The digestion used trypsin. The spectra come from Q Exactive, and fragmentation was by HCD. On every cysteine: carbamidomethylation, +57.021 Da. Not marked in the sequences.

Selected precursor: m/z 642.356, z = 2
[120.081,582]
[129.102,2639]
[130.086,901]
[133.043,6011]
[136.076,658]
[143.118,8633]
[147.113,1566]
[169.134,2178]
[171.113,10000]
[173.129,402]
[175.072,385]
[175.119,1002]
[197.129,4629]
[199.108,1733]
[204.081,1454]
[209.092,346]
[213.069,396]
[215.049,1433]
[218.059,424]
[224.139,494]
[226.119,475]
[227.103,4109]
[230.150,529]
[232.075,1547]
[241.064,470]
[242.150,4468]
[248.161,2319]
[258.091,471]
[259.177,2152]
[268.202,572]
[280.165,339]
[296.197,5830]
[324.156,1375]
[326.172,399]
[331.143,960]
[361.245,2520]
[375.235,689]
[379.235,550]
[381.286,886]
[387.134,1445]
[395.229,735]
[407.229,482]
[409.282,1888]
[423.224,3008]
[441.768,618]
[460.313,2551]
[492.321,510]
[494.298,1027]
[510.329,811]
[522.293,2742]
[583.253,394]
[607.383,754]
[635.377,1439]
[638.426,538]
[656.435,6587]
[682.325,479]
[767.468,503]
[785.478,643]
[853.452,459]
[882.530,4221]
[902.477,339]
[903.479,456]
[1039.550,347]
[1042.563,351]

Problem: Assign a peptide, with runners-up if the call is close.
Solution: GLACPEPVVLTK [high]

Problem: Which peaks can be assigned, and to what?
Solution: y1 (147.11) | y2 (248.16) | y3 (361.25) | y4 (460.31) | y6 (656.44) | y7 (785.48) | y8 (882.53) | y8^2 (441.77) | y9 (1042.56) | b2 (171.11) | b3 (242.15) | y1-18 (129.10) | y1-17 (130.09) | y2-18 (230.15) | y6-18 (638.43) | y7-18 (767.47) | b3-18 (224.14) | a2 (143.12) | internal PV-28 (169.13) | internal PV (197.13) | internal PE-28 (199.11) | internal AC-28 (204.08) | internal PE-18 (209.09) | internal PE (227.10) | internal AC (232.08) | internal CP (258.09) | internal PVV (296.20) | internal PEP (324.16) | internal EPV (326.17) | internal CPE (387.13) | internal PVVL (409.28) | internal PEPV (423.22) | internal PVVLT (510.33) | internal PEPVV (522.29) | internal PEPVVL (635.38) | C(cam) immonium (133.04)

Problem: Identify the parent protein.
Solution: UPF0033 domain-containing protein (TDE_2466, Q73JR8), residues 10 to 21.

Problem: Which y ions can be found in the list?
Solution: y1, y2, y3, y4, y6, y7, y8 and y9.

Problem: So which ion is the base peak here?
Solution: The peak at m/z 171.113 is the ion b2, which here means the first 2 residues (GL), charge 1+.

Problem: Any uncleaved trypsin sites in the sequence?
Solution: Zero missed sites.